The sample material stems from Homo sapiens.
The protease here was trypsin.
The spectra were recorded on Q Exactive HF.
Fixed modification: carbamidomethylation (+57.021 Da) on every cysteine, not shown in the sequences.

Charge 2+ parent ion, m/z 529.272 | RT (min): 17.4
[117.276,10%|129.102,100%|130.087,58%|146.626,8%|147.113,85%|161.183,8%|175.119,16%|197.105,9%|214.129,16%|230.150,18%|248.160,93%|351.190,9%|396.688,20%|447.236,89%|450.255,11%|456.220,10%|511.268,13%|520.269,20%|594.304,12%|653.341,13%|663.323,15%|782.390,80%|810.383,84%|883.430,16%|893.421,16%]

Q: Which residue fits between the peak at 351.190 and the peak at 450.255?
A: The residue matching the gap of 99.065 is valine (V), residue mass 99.068.

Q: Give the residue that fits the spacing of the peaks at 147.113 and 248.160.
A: That is a gap of 101.047, so it matches threonine (T) (residue mass 101.048).

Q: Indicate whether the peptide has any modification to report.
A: No, none to report.

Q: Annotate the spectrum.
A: {"y1-18": 129.102, "y1-17": 130.087, "y1": 147.113, "b2-17": 197.105, "b2": 214.129, "y2-18": 230.150, "y2": 248.160, "b3": 351.190, "b8-18^2": 396.688, "b4": 450.255, "b9^2": 456.220, "precursor-18^2": 520.269, "b6": 594.304, "b7-18": 663.323, "a8": 782.390, "b8": 810.383, "b9-18": 893.421}

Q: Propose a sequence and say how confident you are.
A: GRHVGSSETK (99%)

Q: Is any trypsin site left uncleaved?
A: 1 missed: after R2.

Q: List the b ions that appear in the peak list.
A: b2, b3, b4, b6, b8 and b9.

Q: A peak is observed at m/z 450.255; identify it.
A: Ion b4 is the peak at m/z 450.255: the first 4 residues (GRHV), charge 1+.

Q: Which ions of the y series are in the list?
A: y1 and y2.